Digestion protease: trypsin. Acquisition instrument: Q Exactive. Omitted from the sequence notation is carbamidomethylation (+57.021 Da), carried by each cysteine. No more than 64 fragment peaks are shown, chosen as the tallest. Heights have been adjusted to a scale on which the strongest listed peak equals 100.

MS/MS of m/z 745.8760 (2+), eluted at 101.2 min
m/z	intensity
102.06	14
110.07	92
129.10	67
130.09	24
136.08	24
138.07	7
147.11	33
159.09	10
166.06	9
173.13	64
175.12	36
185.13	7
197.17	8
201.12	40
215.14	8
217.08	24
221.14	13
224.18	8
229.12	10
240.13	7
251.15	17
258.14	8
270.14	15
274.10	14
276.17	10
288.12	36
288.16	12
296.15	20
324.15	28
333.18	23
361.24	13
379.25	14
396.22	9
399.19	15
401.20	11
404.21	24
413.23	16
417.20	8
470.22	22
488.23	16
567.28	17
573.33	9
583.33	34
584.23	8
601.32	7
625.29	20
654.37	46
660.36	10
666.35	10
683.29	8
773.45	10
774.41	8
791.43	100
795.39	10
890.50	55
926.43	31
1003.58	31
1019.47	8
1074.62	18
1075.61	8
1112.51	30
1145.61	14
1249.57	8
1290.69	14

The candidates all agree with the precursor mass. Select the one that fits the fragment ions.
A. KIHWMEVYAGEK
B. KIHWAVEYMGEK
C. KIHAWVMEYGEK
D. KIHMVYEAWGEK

A

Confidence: 0.99
Fragment ions:
  147.11 y(1)
  333.18 y(3)
  404.21 y(4)
  567.28 y(5)
  666.35 y(6)
  795.39 y(7)
  926.43 y(8)
  1112.51 y(9)
  1249.57 y(10)
  625.29 y(10)²⁺
  379.25 b(3)
  129.10 y(1)-H2O
  130.09 y(1)-NH3
  258.14 y(2)-H2O
  224.18 b(2)-H2O
  361.24 b(3)-H2O
  584.23 int(HWME)
  102.06 Imm-E
  110.07 Imm-H
  136.08 Imm-Y
  159.09 Imm-W
Probably co-isolated: SLSEALVHAGIHTR [z=2] - y(1) 175.12, b(2) 201.12, y(2) 276.17, b(3) 288.16, y(3) 413.23, b(4) 417.20, b(5) 488.23, y(5) 583.33, b(6) 601.32, y(6) 654.37, y(7) 791.43, y(8) 890.50, y(9) 1003.58, y(10) 1074.62, y(12) 1290.69